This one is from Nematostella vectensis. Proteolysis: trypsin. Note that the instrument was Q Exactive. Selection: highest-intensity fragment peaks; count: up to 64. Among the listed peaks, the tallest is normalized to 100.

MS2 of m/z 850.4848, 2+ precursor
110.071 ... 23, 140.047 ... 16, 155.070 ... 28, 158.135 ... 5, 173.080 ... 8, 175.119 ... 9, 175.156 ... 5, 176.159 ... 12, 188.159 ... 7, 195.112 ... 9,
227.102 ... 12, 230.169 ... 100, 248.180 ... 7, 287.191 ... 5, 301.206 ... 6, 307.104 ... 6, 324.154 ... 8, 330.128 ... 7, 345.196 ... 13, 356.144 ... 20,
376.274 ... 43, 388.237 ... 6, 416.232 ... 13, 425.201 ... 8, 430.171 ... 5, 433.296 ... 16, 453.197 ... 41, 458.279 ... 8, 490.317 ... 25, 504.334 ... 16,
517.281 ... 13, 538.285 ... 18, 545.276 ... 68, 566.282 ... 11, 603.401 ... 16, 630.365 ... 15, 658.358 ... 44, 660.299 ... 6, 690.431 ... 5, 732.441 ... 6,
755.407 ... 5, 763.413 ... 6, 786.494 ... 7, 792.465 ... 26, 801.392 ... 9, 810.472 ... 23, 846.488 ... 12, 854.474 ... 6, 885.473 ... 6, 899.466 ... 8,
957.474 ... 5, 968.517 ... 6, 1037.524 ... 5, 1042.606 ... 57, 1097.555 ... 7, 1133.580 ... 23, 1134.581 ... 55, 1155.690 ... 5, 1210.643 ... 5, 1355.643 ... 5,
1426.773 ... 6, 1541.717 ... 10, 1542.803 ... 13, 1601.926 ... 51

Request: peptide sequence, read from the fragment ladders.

For the precursor at m/z 850.4848 in charge state 2+, the neutral mass is 1698.955 Da.

y series (read from the C-terminus; start 19.018, water plus a proton):
y1 376.274: +357.256 = K(+229.16)
y2 490.317: +114.043 = N
y3 603.401: +113.084 = L/I
y4 732.441: +129.040 = E
y5 846.488: +114.047 = N
y7 1042.606: +196.118 = a gap consistent with P + V
y8 1155.690: +113.084 = L/I
Last y ion to whole peptide (MH+): 544.27 = a gap consistent with E + W, after taking off the terminal +229.16

For the b series, read from the N-terminus and start from a proton (1.007):
b1 287.191: +286.184 = G with the terminal +229.16
b2 416.232: +129.041 = E
b3 545.276: +129.044 = E
b4 658.358: +113.082 = L/I
b5 755.407: +97.049 = P
b6 854.474: +99.067 = V
b7 968.517: +114.043 = N
b8 1097.555: +129.038 = E
b9 1210.643: +113.088 = L/I
Subtract the last b ion from the whole peptide (MH+, less water): 471.31 = a gap consistent with K(+229.16) + N

Record: peptide [TMT6plex]-GEEIPVNEINK[TMT6plex], matched; mass 1698.956 Da, calculated. Caveat: nothing in these steps tells L from I.

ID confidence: 99%
What each peak is: cleaved tag at 230.169, b3 at 545.276, y7 at 1042.606, b4 at 658.358, y1 at 376.274, y2 at 490.317, y3 at 603.401, a4 at 630.365, b2 at 416.232, a3 at 517.281, y5 at 846.488, b8 at 1097.555, a2 at 388.237, y4 at 732.441, b7 at 968.517, b6 at 854.474, y8 at 1155.690, b5 at 755.407, b9 at 1210.643, b1 at 287.191